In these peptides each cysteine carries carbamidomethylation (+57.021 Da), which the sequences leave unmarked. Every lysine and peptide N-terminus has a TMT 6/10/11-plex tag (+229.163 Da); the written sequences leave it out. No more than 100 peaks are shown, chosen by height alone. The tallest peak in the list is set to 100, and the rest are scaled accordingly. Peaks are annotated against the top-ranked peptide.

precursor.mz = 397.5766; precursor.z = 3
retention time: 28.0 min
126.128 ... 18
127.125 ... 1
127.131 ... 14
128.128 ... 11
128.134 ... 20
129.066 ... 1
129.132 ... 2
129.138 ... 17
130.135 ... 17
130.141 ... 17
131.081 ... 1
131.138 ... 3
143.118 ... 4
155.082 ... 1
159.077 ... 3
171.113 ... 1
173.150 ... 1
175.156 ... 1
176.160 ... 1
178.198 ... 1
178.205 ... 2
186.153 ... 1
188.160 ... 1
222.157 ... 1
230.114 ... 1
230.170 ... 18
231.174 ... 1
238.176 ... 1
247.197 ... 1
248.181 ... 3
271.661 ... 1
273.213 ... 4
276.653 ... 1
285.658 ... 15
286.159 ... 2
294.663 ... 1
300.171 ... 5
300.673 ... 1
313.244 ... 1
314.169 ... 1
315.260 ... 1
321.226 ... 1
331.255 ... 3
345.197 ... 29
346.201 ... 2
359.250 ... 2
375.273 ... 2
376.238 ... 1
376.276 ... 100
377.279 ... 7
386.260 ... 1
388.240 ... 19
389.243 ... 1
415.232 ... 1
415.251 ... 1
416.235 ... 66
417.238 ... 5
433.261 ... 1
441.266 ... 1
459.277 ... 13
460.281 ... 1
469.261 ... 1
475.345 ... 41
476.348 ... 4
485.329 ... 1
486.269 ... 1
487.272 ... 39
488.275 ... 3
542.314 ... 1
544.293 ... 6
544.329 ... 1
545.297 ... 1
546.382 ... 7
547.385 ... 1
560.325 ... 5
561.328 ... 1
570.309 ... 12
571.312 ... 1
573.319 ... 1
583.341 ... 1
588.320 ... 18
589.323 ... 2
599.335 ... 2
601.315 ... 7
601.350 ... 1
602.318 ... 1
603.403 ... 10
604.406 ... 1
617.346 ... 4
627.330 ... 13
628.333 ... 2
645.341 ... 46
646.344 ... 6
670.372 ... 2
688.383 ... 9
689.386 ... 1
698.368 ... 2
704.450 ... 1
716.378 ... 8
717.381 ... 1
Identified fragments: y1 at 376.28; y2 at 475.35; y2^2 at 238.18; y3 at 546.38; y4 at 603.40; y5 at 704.45; b1 at 345.20; b2 at 416.24; b3 at 487.27; b4 at 588.32; b5 at 645.34; b6 at 716.38; y1-NH3 at 359.25; y7-NH3^2 at 415.25; b3-H2O at 469.26; b4-H2O at 570.31; b5-H2O at 627.33; b6-H2O at 698.37; a2 at 388.24; a3 at 459.28; a4 at 560.33; a5 at 617.35; a6 at 688.38; internal GA at 129.07; internal TG-CO at 131.08; internal AV-CO at 143.12; internal TG at 159.08; internal AV at 171.11; internal ATG at 230.11; whole tag at 230.17; reporter at 126.13; reporter at 127.13; reporter at 127.13; reporter at 128.13; reporter at 128.13; reporter at 129.13; reporter at 129.14; reporter at 130.14; reporter at 130.14; reporter at 131.14; whole tag M+1 at 231.17; b1 M+1 at 346.20; y1 M+1 at 377.28; a2 M+1 at 389.24; b2 M+1 at 417.24; a3 M+1 at 460.28; y2 M+1 at 476.35; b3 M+1 at 488.28; y3 M+1 at 547.39; a4 M+1 at 561.33; b4-H2O M+1 at 571.31; b4 M+1 at 589.32; y4 M+1 at 604.41; b5-H2O M+1 at 628.33; b5 M+1 at 646.34; a6 M+1 at 689.39; b6 M+1 at 717.38
Candidates, best first:
  DAATGAVK 99%
Mods: only the fixed ones
Molecular formula: C46[13C]8H93N11[15N]2O16
Theoretical neutral mass: 1189.7072 Da
Precursor error: +0.6 ppm
Matched intensity: 89%
Bonds covered: 7 of 7
Neutral mass: 1189.708 Da

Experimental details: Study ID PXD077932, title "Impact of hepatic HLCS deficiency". Sample origin: Mus musculus. Experimental condition: run type: fraction series; material: liver; genotype: Hlcs floxed; time: 24 h fasted; tmt mix: eGFP-injected control and iCre-injected Hlcs liver knockout; fraction: 15. The peptides result from digestion with trypsin. Spectra were acquired by HCD fragmentation; the instrument was Orbitrap Fusion Lumos.